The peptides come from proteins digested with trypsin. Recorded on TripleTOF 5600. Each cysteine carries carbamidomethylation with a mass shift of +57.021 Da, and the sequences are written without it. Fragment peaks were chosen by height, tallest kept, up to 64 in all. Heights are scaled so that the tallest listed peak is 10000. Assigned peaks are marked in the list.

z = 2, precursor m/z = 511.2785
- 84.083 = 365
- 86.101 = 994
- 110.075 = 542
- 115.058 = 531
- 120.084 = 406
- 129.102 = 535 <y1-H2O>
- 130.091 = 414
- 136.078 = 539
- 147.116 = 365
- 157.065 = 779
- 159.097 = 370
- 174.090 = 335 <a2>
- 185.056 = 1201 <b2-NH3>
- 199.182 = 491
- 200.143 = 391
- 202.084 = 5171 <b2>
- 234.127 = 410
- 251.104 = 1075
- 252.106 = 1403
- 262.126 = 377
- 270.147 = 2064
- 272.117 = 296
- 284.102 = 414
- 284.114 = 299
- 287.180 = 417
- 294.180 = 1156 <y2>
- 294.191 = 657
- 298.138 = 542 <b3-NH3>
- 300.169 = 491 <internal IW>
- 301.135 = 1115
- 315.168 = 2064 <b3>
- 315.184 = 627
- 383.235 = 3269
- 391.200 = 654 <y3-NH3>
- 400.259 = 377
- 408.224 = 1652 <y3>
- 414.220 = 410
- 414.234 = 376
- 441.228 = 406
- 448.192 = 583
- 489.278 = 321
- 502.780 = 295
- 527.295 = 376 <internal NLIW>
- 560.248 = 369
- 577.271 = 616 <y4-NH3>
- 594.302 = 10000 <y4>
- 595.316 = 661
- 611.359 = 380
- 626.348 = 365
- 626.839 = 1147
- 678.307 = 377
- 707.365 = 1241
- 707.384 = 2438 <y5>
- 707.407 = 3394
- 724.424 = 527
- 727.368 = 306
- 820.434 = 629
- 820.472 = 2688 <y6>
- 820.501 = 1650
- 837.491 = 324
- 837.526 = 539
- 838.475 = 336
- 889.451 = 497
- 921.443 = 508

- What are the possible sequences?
  SNLIWNFK
Certainty: confident, 99%

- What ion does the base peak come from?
  Assignment for m/z 594.302: y4, i.e. the last 4 residues (WNFK), charge 1+.

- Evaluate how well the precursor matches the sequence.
  The expected m/z is 511.2769, making the error +3.1 ppm.

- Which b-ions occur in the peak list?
  b2 and b3.

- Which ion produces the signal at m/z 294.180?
  The ion y2 accounts for m/z 294.180: the last 2 residues (FK), charge 1+.